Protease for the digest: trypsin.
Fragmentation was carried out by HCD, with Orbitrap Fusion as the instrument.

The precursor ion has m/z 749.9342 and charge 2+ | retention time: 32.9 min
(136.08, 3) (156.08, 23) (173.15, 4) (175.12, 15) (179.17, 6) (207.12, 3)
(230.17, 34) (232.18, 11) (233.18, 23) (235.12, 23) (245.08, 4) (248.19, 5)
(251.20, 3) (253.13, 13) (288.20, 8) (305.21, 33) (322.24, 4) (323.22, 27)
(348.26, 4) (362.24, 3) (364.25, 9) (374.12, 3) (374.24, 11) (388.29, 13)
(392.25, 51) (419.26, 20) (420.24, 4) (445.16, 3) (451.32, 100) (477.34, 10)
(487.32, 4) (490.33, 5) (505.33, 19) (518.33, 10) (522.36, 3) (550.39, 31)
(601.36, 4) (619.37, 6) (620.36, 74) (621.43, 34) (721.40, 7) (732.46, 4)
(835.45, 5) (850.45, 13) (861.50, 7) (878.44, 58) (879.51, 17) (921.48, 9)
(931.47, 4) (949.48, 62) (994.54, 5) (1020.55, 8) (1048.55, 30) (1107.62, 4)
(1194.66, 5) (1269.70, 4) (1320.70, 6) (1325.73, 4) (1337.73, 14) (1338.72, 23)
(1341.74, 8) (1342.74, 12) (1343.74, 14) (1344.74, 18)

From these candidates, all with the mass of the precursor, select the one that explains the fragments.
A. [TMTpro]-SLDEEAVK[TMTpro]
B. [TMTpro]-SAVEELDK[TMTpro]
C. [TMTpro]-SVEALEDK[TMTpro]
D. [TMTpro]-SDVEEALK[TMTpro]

A fits best. Matching the b and y ions to the spectrum gives 12 for A, 4 for B, 6 for C and 4 for D.

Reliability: 0.99
Fragment annotation: 245.08 int(DE) | 305.21 whole tag | 364.25 a1 | 374.12 int(DEE) | 392.25 b1 | 445.16 int(DEEA) | 451.32 y1 | 477.34 a2 | 487.32 b2-H2O | 505.33 b2 | 550.39 y2 | 620.36 b3 | 621.43 y3 | 732.46 y4-H2O | 850.45 a5 | 861.50 y5-H2O | 878.44 b5 | 879.51 y5 | 921.48 a6 | 931.47 b6-H2O | 949.48 b6 | 994.54 y6 | 1020.55 a7 | 1048.55 b7 | 1107.62 y7